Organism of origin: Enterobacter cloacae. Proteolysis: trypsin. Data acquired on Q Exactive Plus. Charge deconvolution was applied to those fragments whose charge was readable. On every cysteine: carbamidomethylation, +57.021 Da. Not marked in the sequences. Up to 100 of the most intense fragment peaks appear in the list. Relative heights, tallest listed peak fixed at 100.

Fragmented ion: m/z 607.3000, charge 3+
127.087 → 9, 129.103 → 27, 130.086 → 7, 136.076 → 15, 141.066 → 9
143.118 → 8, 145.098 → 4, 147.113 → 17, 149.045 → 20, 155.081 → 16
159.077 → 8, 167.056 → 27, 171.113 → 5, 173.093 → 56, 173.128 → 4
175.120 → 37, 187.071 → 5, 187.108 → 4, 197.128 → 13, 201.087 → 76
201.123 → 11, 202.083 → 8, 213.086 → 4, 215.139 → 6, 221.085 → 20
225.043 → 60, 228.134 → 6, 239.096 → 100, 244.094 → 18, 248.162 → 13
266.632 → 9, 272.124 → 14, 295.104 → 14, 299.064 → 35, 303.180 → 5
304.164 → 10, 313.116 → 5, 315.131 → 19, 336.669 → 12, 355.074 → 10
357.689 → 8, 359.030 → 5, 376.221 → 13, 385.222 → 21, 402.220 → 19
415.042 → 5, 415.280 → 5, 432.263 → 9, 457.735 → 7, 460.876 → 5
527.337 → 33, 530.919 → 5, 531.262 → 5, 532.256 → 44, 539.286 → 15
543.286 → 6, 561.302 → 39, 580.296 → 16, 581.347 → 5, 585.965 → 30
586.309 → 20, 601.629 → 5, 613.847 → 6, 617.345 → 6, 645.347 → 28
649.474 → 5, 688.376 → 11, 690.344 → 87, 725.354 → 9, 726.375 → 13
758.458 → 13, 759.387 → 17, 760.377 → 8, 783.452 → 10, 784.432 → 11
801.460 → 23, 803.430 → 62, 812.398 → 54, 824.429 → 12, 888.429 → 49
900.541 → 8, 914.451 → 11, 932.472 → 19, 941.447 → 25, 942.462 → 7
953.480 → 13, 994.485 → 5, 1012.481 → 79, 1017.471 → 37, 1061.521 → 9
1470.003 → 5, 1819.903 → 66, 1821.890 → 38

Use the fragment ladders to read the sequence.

With m/z 607.3000 and charge 3+, the precursor has a neutral mass of 1818.878 Da.

The y series goes from the C-terminus, and its starting value is water plus a proton (19.018):
y1 175.120: +156.102 = R
y2 304.164: +129.044 = E
y3 432.263: +128.099 = K
y4 561.302: +129.039 = E
y5 690.344: +129.042 = E
y6 803.430: +113.086 = L/I
y7 932.472: +129.042 = E
y8 1061.521: +129.049 = E
Delta mass, final y ion to intact peptide (MH+): 758.36 = an open gap

b series (read from the N-terminus; start 1.007, a proton):
b(n) 385.222: +384.215 = an open gap
b(n) 532.256: +147.034 = M(+15.99)
b(n) 645.347: +113.091 = L/I
b(n) 759.387: +114.040 = N
b(n) 888.429: +129.042 = E
b(n) 1017.471: +129.042 = E

Result: [384.215]M(ox)LNEELEEKER, incomplete where a mass is shown. L stands for leucine or isoleucine, which have the same mass.

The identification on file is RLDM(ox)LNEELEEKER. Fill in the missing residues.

384.215: RLD, 384.212 by calculation
The peptide's calculated mass is 1818.878 Da.

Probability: 0.99
Ion assignments: y5 = 690.344, precursor = 1819.903, y6 = 803.430, b7 = 888.429, b4 = 532.256, y4 = 561.302, y1 = 175.120, b8 = 1017.471, precursor-CH4SO(3+) = 585.965, b5 = 645.347, b3 = 385.222, precursor-CH4SO(3+) M+1 = 586.309, y6(2+) = 402.220, y7 = 932.472, b6 = 759.387, b8-CH4SO = 953.480, y5-H2O(2+) = 336.669, b7-CH4SO = 824.429, y2 = 304.164, b4(2+) = 266.632, y3 = 432.263, y8 = 1061.521, b2-NH3(2+) = 127.087, y7-H2O(2+) = 457.735, y4-H2O = 543.286, a5 = 617.345, b5-CH4SO = 581.347, precursor-NH3(3+) = 601.629, y8(2+) = 531.262